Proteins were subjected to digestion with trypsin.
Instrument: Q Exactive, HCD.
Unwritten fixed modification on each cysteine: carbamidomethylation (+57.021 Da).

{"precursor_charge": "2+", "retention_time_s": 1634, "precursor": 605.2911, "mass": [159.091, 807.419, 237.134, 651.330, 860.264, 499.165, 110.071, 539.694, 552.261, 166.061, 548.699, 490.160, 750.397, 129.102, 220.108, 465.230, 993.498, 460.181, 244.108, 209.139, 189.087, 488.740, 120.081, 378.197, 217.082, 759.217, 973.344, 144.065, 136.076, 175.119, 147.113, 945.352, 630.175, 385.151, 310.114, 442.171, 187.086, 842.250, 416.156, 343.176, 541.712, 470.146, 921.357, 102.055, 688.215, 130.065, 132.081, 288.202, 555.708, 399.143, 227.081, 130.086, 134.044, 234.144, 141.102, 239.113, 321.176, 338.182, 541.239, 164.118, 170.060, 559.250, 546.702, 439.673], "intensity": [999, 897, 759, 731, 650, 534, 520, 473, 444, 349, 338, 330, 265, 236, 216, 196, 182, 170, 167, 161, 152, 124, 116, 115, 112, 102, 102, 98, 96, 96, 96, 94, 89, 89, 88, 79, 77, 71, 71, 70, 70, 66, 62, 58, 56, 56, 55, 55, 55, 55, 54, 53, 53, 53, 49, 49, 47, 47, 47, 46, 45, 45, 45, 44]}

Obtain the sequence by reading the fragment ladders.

Since the precursor at m/z 605.2911 has charge 2+, its neutral mass is 1208.568 Da.

y ladder (C-terminus first), start = water + proton (19.018):
y1 147.113: +128.095 = K
y2 234.144: +87.031 = S
y3 321.176: +87.032 = S
y4 378.197: +57.021 = G
y5 465.230: +87.033 = S
y6 552.261: +87.031 = S
y7 651.330: +99.069 = V
y8 750.397: +99.067 = V
y9 807.419: +57.022 = G
y10 993.498: +186.079 = W
Beyond the last y ion, up to the whole peptide (MH+): 216.08 = a gap, perhaps D + T, or E + S

b series | from N-terminus | start H+ (1.007):
b2 217.082: +216.075 = a gap, perhaps D + T, or E + S
b4 460.181: +243.099 = a gap, perhaps D + Q, or E + N, or G + W
b5 559.250: +99.069 = V

These singly charged ions give only part of the sequence: [216.075]WGVVSSGSSK.

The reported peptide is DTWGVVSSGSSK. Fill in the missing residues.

Gap 216.075 -> DT (216.075)
Its calculated mass is 1208.567 Da, and the precursor gives 1208.568.

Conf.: 99%
Matched peaks:
147.113: y1
234.144: y2
321.176: y3
378.197: y4
465.230: y5
552.261: y6
651.330: y7
750.397: y8
807.419: y9
993.498: y10
217.082: b2
460.181: b4
559.250: b5
129.102: y1-H2O
130.086: y1-NH3
488.740: y10-NH3²⁺
385.151: b3-H2O
442.171: b4-H2O
541.239: b5-H2O
189.087: a2
244.108: WG internal
343.176: WGV internal
159.091: imm. W